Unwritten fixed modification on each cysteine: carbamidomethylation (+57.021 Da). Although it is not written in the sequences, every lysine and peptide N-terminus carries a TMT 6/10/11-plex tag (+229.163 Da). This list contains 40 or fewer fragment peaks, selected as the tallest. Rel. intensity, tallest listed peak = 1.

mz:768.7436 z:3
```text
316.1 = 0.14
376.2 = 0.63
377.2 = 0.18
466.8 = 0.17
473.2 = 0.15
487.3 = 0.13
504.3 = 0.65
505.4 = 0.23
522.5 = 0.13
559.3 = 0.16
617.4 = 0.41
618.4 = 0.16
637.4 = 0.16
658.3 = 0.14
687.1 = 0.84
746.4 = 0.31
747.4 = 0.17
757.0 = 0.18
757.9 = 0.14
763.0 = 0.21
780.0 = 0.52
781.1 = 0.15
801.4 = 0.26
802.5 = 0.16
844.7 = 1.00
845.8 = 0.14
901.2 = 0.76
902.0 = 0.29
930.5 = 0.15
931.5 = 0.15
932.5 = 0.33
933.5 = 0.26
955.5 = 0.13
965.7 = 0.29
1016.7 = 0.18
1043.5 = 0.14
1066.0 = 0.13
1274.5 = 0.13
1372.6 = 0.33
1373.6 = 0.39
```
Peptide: AENTGVELDDVWELQK, confident, 99%
PTMs: only the fixed ones; Formula: C96[13C]8H164N22[15N]2O34; Theoretical neutral mass: 2303.2051 Da; Backbone bonds with an ion: 9 of 15; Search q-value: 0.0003; From protein: Spectrin alpha chain, erythrocytic 1 (SPTA1, P02549); Taxon: Homo sapiens
Identified fragments:
- y1, 376.2
- y1 M+1, 377.2
- y5²⁺, 466.8
- y2-NH3, 487.3
- y2, 504.3
- y2 M+1, 505.4
- b8²⁺, 522.5
- y3, 617.4
- y3 M+1, 618.4
- b10²⁺, 637.4
- b11²⁺, 687.1
- y4, 746.4
- y4 M+1, 747.4
- parent-H2O³⁺, 763.0
- b12²⁺, 780.0
- b6, 801.4
- b6 M+1, 802.5
- b13²⁺, 844.7
- b14²⁺, 901.2
- b7, 930.5
- y5, 932.5
- b8, 1043.5
- b11, 1372.6

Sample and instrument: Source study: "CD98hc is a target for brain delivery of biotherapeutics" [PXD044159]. This one is from Homo sapiens. Digestion was done with trypsin. Instrument: Orbitrap Fusion, CID. The fragment scans are low resolution (about ±0.5 m/z).